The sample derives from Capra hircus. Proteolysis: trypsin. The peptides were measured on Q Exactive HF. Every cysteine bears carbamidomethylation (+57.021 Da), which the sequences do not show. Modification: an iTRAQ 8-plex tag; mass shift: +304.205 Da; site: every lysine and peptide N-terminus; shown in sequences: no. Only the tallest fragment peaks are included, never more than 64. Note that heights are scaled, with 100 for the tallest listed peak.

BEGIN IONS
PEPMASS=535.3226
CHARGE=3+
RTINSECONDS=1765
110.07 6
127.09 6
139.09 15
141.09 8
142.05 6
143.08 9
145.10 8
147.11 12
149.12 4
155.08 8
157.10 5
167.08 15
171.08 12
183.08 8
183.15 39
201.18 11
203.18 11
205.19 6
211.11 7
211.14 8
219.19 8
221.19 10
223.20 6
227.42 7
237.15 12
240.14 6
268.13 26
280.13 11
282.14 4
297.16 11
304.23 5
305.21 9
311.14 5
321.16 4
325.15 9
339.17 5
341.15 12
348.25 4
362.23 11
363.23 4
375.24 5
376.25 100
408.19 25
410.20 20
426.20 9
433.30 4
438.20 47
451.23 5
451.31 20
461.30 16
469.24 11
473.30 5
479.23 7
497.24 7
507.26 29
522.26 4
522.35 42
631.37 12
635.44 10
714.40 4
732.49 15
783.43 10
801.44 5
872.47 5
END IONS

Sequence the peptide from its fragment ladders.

Precursor m/z 535.3226 at 3+ works out to 1602.946 Da neutral mass.

y-ion series, C-terminus onward, starting at 19.018 (water plus a proton):
y1 451.31: +432.29 = K(+304.21)
y2 522.35: +71.04 = A
y3 635.44: +113.09 = L/I
y4 732.49: +97.05 = P
From the last y ion to the intact peptide (MH+): 871.46 = residues left unassigned

b series read N-terminus first; origin at a proton (1.007):
b1 376.25: +375.24 = A with the terminal +304.21
b2 473.30: +97.05 = P
b? 714.40: +241.10 = residues left unassigned
b? 801.44: +87.04 = S
b? 872.47: +71.03 = A

From these steps alone: AP<241.10>SAPLAK. I and L are not distinguished.

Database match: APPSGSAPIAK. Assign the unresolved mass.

PSG accounts for the 241.10 gap (calc. 241.106).
Total: 1602.955 Da calculated, 1602.946 Da from the precursor.

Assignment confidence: firm, 99%
Fragment annotation: 376.25 b1; 522.35 y2; 451.31 y1; 732.49 y4; 783.43 b6-18; 635.44 y3; 305.21 intact tag; 497.24 int. PPSGSA; 473.30 b2; 872.47 b7; 339.17 int. PPSG; 801.44 b6; 714.40 b5; 433.30 y1-18; 282.14 int. PPS; 348.25 a1